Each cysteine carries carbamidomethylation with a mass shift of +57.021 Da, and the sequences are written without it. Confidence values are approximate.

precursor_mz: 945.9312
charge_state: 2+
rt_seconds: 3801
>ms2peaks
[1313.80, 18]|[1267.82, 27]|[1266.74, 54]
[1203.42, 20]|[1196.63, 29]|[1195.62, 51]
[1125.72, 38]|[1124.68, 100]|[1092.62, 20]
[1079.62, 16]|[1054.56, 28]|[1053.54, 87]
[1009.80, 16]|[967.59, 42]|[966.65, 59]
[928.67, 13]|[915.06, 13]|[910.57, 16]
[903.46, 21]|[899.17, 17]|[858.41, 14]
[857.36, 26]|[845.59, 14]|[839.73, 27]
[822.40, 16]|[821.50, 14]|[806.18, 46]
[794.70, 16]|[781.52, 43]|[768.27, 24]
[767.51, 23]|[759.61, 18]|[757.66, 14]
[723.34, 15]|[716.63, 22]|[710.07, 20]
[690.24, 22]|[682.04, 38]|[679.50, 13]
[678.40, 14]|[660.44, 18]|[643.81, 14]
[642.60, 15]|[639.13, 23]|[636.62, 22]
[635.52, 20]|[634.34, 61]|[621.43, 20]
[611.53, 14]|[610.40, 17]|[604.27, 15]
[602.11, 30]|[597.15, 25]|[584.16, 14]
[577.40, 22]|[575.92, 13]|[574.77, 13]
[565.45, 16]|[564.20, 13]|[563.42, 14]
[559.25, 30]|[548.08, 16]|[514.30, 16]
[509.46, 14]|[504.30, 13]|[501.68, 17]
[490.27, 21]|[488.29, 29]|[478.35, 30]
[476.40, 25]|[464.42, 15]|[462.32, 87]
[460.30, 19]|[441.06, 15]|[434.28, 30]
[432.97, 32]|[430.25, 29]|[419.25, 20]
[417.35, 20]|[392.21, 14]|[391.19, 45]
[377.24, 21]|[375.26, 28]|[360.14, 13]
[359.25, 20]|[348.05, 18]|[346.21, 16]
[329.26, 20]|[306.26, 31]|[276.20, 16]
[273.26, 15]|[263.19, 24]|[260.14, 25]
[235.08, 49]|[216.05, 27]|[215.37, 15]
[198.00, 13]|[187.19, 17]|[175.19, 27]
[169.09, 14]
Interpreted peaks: 175.19 is y1 +R; 276.20 is y2 +T; 375.26 is y3 +V; 462.32 is y4 +S; 577.40 is y5 +D; 634.34 is y6 +G; 781.52 is y7 +F; 966.65 is y9 +GQ; 1053.54 is y10 +S; 1124.68 is y11 +A; 1195.62 is y12 +A; 1266.74 is y13 +A; 263.19 is b2 +MM; 391.19 is b3 +Q; 478.35 is b4 +S; 767.51 is b7 +FAA; 460.30 is b4-H2O; 678.40 is b6-H2O; 235.08 is a2; 392.21 is b3 M+1; 635.52 is y6 M+1; 967.59 is y9 M+1; 1054.56 is y10 M+1; 1125.72 is y11 M+1; 1196.63 is y12 M+1; 1267.82 is y13 M+1
Proposed sequence: MMQSFAAASGQFGDSVTR
Match confidence: 99%
Modifications: none; Precursor neutral mass: 1889.848 Da

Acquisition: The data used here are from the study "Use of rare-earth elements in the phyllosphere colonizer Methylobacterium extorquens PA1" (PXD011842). Sample source (organism): Methylorubrum extorquens PA1. Sample conditions: strain: PA1; material: bacterial cells. Proteolysis was carried out with trypsin. Setup: Orbitrap Fusion, HCD. Expect fragment mass errors of up to 0.5 m/z.